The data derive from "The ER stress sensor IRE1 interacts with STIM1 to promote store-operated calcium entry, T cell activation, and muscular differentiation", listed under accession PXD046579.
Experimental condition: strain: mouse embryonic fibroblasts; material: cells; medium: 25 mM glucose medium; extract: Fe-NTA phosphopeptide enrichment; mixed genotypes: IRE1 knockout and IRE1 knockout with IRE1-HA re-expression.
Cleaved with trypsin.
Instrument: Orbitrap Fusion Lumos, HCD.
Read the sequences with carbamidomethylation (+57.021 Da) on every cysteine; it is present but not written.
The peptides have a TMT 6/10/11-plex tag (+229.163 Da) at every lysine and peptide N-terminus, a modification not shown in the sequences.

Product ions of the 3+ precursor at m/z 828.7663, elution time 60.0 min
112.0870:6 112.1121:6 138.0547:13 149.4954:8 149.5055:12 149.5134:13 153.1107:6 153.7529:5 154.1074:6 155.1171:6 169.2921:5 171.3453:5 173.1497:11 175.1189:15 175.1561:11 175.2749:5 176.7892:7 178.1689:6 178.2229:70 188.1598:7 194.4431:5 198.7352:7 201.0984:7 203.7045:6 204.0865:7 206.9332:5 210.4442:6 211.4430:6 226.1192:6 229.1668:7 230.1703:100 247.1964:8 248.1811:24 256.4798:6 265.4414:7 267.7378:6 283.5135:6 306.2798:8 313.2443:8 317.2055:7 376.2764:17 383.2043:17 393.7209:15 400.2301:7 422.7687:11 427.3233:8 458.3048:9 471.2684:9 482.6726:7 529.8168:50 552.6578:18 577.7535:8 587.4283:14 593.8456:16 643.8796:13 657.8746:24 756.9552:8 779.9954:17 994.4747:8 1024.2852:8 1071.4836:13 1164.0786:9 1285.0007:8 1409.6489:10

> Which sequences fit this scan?
#1 EQKVDQQVQDNENAPQR (confident)

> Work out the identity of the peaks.
tag ion (230.1703); b5++ (529.8168); b7++ (657.8746); y3-NH3 (383.2043); b6++ (593.8456); y1 (175.1189); y9 (1071.4836); b3++ (422.7687); y12-NH3 (1409.6489); y4 (471.2684); y3 (400.2301); imm R-NH3 (112.0870)